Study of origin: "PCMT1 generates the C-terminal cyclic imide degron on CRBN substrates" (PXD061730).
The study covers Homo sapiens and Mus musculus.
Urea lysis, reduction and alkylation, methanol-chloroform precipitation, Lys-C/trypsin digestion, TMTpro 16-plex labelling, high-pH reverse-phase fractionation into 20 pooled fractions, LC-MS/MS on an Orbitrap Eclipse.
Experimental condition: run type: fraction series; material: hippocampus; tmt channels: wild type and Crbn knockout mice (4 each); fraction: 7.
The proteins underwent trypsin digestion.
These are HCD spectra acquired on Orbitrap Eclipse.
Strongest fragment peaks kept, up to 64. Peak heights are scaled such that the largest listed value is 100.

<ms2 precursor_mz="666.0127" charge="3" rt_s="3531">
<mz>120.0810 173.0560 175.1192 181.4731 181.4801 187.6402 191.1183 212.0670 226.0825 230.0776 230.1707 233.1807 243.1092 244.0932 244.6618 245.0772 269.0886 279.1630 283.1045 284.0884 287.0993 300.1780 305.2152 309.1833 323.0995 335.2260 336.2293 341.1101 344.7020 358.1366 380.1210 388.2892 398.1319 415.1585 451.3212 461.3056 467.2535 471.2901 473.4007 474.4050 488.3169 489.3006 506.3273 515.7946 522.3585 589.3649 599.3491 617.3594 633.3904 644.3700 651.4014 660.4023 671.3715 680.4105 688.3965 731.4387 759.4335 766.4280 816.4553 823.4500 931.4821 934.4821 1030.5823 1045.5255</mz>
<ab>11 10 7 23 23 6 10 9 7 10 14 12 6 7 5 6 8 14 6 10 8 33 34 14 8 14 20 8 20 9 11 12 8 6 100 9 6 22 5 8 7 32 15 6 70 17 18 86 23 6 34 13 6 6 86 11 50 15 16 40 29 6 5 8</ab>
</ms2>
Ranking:
- [+304.2071]-PSQAAGDNQGDEAK[+304.2071] - 99%
Error: +0.4 ppm
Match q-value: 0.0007
Observed mass: 1995.016 Da
Stretches of unproven order: P1-S2
Fragment matches:
internal-GD: 173.0560
internal-DN: 230.0776
internal-NQ: 243.1092
internal-AGD: 244.0932
internal-DE: 245.0772
internal-GDN: 287.0993
tag ion: 305.2152
internal-DNQ: 358.1366
internal-GDNQ: 415.1585
y1: 451.3212
a2: 461.3056
y6-H2O++: 467.2535
b2-H2O: 471.2901
b2: 489.3006
y2: 522.3585
a3: 589.3649
b3-H2O: 599.3491
b3: 617.3594
y3-H2O: 633.3904
y3: 651.4014
a4: 660.4023
b4-NH3: 671.3715
b4: 688.3965
a5: 731.4387
b5: 759.4335
y4: 766.4280
b6: 816.4553
y5: 823.4500
b7: 931.4821
y6-NH3: 934.4821
b8: 1045.5255